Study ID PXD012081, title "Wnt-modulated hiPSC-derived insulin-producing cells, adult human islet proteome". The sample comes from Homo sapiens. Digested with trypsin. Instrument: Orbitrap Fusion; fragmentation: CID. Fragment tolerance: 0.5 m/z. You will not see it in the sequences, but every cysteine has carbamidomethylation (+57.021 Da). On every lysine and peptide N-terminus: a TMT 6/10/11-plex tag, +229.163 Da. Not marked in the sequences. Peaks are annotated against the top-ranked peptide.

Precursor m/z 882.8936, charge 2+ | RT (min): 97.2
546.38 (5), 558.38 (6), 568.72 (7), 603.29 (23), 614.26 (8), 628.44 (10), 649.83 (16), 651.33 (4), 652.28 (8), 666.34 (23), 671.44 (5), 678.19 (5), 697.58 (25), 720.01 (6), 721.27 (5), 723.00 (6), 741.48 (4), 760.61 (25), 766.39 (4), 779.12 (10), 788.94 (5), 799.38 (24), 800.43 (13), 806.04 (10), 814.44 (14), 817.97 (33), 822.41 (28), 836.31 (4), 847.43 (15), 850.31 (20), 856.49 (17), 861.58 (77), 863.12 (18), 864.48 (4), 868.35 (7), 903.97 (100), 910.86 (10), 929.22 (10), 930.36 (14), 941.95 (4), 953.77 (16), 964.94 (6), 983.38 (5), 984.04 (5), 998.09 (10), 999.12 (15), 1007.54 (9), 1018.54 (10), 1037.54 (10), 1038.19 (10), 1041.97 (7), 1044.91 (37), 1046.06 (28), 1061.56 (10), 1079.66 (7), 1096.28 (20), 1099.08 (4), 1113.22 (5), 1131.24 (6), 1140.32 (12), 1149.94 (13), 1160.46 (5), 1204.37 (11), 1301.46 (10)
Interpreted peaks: 652.28 b3 | 721.27 y7 | 766.39 b4 | 836.31 y8 | 929.22 b5 | 1301.46 b9
Candidates:
#1 CYVNYDSGLDCGI 0.90
Formula: C72[13C]4H114N17[15N]O26S2 | Backbone bonds with an ion: 5 of 12 | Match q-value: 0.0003 | Observed mass: 1763.773 Da